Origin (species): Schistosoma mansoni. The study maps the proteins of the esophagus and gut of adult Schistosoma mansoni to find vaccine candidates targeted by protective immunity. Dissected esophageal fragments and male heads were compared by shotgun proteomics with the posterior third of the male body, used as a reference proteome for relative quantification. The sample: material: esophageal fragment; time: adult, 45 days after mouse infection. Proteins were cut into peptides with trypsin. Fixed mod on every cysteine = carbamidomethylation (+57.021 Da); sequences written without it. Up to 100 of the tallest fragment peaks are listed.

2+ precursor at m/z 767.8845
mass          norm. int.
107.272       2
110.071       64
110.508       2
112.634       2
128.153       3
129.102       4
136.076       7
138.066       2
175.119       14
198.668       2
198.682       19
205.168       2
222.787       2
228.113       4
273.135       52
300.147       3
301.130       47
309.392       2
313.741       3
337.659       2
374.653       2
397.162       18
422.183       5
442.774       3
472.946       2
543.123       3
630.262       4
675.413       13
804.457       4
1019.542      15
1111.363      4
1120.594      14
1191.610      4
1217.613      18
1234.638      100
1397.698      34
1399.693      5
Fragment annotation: y1 (175.12) | y6 (675.41) | y7 (804.46) | y9 (1019.54) | y10 (1120.59) | y11 (1234.64) | y12 (1397.70) | b2 (301.13) | b5 (630.26) | y11-NH3 (1217.61) | b3-H2O (397.16) | a2 (273.14) | imm. H (110.07) | imm. Y (136.08)
Top candidate: HYNTNTETGLTKR
Reliability: 99%
Modified residues: none
Precursor mass error: +0.6 ppm
Matched intensity: 83%
Backbone bonds with an ion: 8 of 12
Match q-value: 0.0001
Source protein: Calcium-transporting ATPase (SMA1, Q27779)
Location: 16-28
Precursor neutral mass: 1533.754 Da
Order not shown by the fragments: T8-K12